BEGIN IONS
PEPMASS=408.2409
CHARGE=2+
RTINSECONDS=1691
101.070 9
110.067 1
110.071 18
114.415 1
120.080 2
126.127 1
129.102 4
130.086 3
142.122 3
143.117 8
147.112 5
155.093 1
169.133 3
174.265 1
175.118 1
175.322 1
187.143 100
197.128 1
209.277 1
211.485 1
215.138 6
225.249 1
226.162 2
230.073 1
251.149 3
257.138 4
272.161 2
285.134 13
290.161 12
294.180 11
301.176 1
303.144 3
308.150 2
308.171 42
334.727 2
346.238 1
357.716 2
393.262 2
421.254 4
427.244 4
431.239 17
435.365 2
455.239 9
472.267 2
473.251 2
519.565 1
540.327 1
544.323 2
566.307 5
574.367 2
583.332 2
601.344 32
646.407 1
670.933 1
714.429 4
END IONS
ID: TLGLHFK, secure
Mods: none
Formula: C39H62N10O9
Calculated monoisotopic mass: 814.4701 Da
Precursor mass error: -3.5 ppm
Explained intensity: 77%
Species: Flavobacterium johnsoniae
Neutral mass: 814.467 Da
Stretches of unproven order: none
What each peak is: immonium H (110.071), immonium F (120.080), y1-18 (129.102), y1-17 (130.086), y1 (147.112), a2 (187.143), b2-18 (197.128), b2 (215.138), int(LH) (251.149), int(HF-28) (257.138), b3 (272.161), int(HF) (285.134), y2 (294.180), y5(2+) (301.176), int(GLH) (308.171), y6(2+) (357.716), int(LGLH) (421.254), y3 (431.239), int(GLHF) (455.239), y4 (544.323), y5 (601.344), y6 (714.429)

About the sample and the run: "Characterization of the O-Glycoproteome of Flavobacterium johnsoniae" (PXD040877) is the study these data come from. Biological source: Flavobacterium johnsoniae UW101. Sample details: strain: UW101; extract: SDS-PAGE gel bands, trypsin digest. Digestion was done with trypsin. Spectra were acquired on Orbitrap Fusion Lumos.